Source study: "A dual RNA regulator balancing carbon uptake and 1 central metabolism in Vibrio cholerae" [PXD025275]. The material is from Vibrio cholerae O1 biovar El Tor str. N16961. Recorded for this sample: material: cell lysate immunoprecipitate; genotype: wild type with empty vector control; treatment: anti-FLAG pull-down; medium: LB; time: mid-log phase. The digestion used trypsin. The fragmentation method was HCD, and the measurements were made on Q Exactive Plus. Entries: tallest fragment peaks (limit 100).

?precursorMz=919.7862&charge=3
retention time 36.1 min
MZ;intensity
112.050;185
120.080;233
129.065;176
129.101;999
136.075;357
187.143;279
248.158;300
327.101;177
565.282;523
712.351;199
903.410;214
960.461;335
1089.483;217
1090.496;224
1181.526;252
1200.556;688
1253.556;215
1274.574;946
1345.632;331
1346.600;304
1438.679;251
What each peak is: 248.158 [y(2)], 565.282 [y(5)], 712.351 [y(6)], 960.461 [y(8)], 1089.483 [y(9)], 1274.574 [y(11)], 1345.632 [y(12)], 1200.556 [b(11)], 129.101 [y(1)-H2O], 187.143 [a(2)], 129.065 [int(AG)], 120.080 [imm(F)], 1090.496 [y(9) 13C]
Best match: TIKLENGDDVDLVAGQEFTFTTDTK
Match confidence: strong, 90%
Other possibilities: nothing close
Modified residues: none
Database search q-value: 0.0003
Taxon: Vibrio cholerae